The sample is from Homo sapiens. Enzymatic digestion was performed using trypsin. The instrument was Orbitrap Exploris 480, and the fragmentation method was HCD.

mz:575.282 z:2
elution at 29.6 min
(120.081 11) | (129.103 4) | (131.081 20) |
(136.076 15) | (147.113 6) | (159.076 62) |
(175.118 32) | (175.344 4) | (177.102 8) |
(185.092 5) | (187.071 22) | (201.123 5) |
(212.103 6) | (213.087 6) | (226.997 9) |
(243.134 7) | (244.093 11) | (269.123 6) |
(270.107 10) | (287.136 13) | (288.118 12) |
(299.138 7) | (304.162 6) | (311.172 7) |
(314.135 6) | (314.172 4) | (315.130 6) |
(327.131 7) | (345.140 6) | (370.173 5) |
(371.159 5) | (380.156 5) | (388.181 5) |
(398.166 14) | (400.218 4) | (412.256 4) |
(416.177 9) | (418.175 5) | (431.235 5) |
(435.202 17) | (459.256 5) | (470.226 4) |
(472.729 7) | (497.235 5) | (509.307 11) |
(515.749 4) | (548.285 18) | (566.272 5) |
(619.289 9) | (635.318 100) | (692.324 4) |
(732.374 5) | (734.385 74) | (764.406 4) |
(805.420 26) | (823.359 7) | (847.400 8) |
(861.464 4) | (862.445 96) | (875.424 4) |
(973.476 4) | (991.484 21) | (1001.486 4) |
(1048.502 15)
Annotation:
- a2, 131.081
- b2, 159.076
- y1, 175.118
- internal GE, 187.071
- internal SL, 201.123
- internal GEG, 244.093
- b3-H2O, 270.107
- y2-NH3, 287.136
- b3, 288.118
- y2, 304.162
- internal GEGA, 315.130
- b4-H2O, 327.131
- b4, 345.140
- a5, 388.181
- b5-H2O, 398.166
- b5, 416.177
- y3-NH3, 418.175
- internal VSLM, 431.235
- y3, 435.202
- b6-H2O, 497.235
- y10-H2O++, 515.749
- y4, 548.285
- p-H2O++, 566.272
- y5, 635.318
- y6, 734.385
- y7, 805.420
- y8, 862.445
- y9-H2O, 973.476
- y9, 991.484
- y10, 1048.502
Proposed peptides:
  TGEGAVSLMER (very strong, 99%)
Modifications: none | Elemental formula: C46H80N14O18S | Matched intensity: 75% | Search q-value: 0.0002 | Protein: Anaphase-promoting complex subunit 5 (ANAPC5, Q9UJX4) | Residues: 47-57 | Protein's organism: Homo sapiens